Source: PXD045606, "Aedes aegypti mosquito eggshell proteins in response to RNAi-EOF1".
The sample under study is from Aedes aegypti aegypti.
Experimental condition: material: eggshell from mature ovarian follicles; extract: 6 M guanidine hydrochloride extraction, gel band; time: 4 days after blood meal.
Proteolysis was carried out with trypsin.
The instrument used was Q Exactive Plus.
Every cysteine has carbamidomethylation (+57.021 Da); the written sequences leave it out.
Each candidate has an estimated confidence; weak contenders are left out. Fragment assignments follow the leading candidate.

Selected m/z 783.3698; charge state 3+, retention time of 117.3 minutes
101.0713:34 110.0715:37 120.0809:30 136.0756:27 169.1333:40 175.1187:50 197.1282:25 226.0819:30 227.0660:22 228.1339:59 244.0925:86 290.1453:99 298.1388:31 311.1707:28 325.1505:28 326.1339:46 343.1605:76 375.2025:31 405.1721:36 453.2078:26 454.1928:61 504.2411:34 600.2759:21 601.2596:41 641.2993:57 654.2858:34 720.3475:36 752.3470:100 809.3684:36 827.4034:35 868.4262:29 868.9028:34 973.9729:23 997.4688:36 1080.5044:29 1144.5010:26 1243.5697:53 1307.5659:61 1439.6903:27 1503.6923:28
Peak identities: y_1+ = 175.1187; y_2+ = 290.1453; y_3+ = 405.1721; y_4+ = 504.2411; y_5+ = 641.2993; y_7+ = 868.4262; y_8+ = 997.4688; y_9+ = 1144.5010; y_10+ = 1307.5659; y_10++ = 654.2858; y_12+ = 1503.6923; y_12++ = 752.3470; y_13++ = 809.3684; b_2+ = 244.0925; b_3+ = 343.1605; y_9-CH4SO+ = 1080.5044; y_10-CH4SO+ = 1243.5697; y_12-CH4SO+ = 1439.6903; y_12-CH4SO++ = 720.3475; b_2-H2O+ = 226.0819; b_2-NH3+ = 227.0660; b_3-H2O+ = 325.1505; b_3-NH3+ = 326.1339; b_4-H2O+ = 453.2078; b_4-NH3+ = 454.1928; b_5-H2O+ = 600.2759; b_5-NH3+ = 601.2596; b_7-H2O+ = 827.4034; a_1+ = 101.0713; PV-CO internal = 169.1333; PV internal = 197.1282; VQ internal = 228.1339; NPV internal = 311.1707; VQF internal = 375.2025; immonium H = 110.0715; immonium F = 120.0809; immonium Y = 136.0756
Rank 1: QDVQFINPVYM(+15.99)ENLHVDDR (prob. 0.99)
Modified residues: oxidation on M11 | Calculated monoisotopic mass: 2347.0903 Da | Precursor error: -1.2 ppm | Backbone bonds with an ion: 13 of 18 | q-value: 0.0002 | Residues whose order the peaks leave open: Q1-D2, Q4-I6, P8-V9, N13-L14